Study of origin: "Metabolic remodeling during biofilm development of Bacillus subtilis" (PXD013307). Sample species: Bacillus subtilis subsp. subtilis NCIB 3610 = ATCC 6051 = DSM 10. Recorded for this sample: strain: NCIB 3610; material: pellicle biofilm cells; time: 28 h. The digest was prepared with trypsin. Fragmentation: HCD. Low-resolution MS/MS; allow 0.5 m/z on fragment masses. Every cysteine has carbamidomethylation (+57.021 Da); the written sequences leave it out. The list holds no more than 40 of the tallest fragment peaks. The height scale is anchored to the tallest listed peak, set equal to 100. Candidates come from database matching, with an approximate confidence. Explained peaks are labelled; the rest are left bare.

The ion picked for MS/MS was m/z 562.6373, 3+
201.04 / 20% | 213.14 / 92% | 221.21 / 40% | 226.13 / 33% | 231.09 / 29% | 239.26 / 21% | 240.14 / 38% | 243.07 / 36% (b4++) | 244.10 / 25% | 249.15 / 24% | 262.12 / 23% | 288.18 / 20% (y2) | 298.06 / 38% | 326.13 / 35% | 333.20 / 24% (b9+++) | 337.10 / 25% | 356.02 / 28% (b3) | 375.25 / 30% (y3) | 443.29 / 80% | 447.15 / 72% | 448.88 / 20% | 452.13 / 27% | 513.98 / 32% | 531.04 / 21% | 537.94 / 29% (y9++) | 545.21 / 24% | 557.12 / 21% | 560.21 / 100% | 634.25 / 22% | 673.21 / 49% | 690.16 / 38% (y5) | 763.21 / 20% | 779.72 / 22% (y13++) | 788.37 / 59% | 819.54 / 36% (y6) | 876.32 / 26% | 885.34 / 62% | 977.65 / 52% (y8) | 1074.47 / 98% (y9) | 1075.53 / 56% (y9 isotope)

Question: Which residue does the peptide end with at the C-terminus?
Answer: R (arginine).

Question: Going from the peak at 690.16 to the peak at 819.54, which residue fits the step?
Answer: The gap equals 129.38 and corresponds to glutamate (E), which has a residue mass of 129.04.

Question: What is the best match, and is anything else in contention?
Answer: KLNQKPSAEEWSIR
Confidence: 0.99

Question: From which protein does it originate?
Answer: Uncharacterized protein YuaE (yuaE, O32078), residues 22 to 35.

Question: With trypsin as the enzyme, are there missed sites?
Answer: 1 left uncut: after K1.

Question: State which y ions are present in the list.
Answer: y2, y3, y5, y6, y8, y9 and y13.